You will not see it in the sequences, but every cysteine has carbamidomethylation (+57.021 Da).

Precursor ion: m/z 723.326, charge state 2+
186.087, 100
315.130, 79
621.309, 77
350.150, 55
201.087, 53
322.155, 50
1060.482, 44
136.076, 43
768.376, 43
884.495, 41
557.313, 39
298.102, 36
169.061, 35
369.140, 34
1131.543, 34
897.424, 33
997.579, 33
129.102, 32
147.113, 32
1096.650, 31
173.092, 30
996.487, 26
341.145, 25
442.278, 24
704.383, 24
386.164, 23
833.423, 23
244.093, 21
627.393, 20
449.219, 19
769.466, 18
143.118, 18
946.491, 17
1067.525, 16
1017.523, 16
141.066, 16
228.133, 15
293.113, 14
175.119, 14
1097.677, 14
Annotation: 147.113 = y1 +K; 621.309 = y5; 768.376 = y6 +F; 897.424 = y7 +E; 449.219 = y7(2+); 1060.482 = y8 +Y; 186.087 = b2 +AN; 315.130 = b3 +E; 386.164 = b4 +A; 129.102 = y1-H2O; 557.313 = y5-CH4SO; 704.383 = y6-CH4SO; 833.423 = y7-CH4SO; 996.487 = y8-CH4SO; 1067.525 = y9-CH4SO; 169.061 = b2-NH3; 298.102 = b3-NH3; 369.140 = b4-NH3; 173.092 = EA-CO internal; 201.087 = EA internal; 244.093 = NE internal; 293.113 = YE internal; 136.076 = imm Y
Peptide: ANEAYEFPMM(ox)VK
Chance of being right: 0.60
Next best: ANEAYEFPM(ox)MVK (0.40)
Measured neutral mass: 1444.637 Da

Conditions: Proteins were digested with trypsin.